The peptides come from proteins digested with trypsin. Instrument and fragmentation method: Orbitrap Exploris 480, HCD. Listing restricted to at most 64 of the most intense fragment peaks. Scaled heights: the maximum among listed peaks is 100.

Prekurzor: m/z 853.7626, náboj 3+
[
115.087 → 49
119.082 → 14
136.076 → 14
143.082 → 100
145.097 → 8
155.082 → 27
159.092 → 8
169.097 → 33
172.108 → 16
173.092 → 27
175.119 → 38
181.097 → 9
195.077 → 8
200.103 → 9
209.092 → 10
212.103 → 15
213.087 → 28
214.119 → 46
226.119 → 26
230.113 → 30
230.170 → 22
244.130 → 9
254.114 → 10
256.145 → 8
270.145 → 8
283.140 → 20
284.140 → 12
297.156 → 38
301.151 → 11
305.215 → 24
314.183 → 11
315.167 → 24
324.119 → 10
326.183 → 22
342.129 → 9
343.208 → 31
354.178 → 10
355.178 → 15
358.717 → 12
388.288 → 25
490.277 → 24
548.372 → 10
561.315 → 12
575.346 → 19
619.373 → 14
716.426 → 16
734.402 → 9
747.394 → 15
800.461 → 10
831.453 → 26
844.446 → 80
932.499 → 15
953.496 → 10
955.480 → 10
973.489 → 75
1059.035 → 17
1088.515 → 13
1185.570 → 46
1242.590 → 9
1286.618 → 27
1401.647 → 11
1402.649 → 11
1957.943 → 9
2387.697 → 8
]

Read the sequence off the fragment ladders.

For the precursor at m/z 853.7626 in charge state 3+, the neutral mass is 2558.266 Da.

y series, C-terminal residue first, counted from water plus a proton (19.018):
y1 175.119: +156.101 = R
y3 343.208: +168.089 = a gap that could be A + P
y4 490.277: +147.069 = F
y5 561.315: +71.038 = A
y6 747.394: +186.079 = W
y7 844.446: +97.052 = P
y8 973.489: +129.043 = E
y9 1088.515: +115.026 = D
y10 1185.570: +97.055 = P
y11 1286.618: +101.048 = T
y12 1401.647: +115.029 = D
Beyond the last y ion, up to the whole peptide (MH+): 1157.63 = an unread stretch

b ladder from the N-terminus, baseline proton = 1.007:
b2 143.082: +142.075 = a mass that would fit A + A
b3 214.119: +71.037 = A
b4 315.167: +101.048 = T

Joining the ladders at b 315.167 and y 1401.647: 843.47 = an unread stretch

Result: [gap 142.075]AT[gap 843.47]DTPDEPWAF[gap 168.089]R, incomplete where a mass is shown.

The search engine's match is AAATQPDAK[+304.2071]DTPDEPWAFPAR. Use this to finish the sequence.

142.075: AA, 142.074 by calculation
843.47: QPDAK[+304.2071], 843.478 by calculation
168.089: PA, 168.090 by calculation
Its calculated mass is 2558.273 Da, and the precursor gives 2558.266.

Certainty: 99%
Peak labels:
a2: 115.087
b2: 143.082
internal AT-CO: 145.097
internal AT-H2O: 155.082
immonium W: 159.092
internal PA: 169.097
y3^2: 172.108
internal AT: 173.092
y1: 175.119
internal TQ-H2O: 212.103
internal PD: 213.087
b3: 214.119
internal QP: 226.119
internal TQ: 230.113
internal AAT: 244.130
internal PW-CO: 256.145
internal ATQ-H2O: 283.140
internal PW: 284.140
b4-H2O: 297.156
internal ATQ: 301.151
whole tag: 305.215
b4: 315.167
internal PDE-H2O: 324.119
y3-NH3: 326.183
internal PDE: 342.129
y3: 343.208
internal PWA: 355.178
y4: 490.277
y5: 561.315
internal DAK[+304.2071]: 619.373
internal PDAK[+304.2071]: 716.426
internal DAK[+304.2071]D: 734.402
y6: 747.394
internal PDAK[+304.2071]D: 831.453
y7: 844.446
internal PDAK[+304.2071]DT: 932.499
y8-H2O: 955.480
y8: 973.489
y16^2: 1059.035
y9: 1088.515
y10: 1185.570
y11: 1286.618
y12: 1401.647
y12 isotope: 1402.649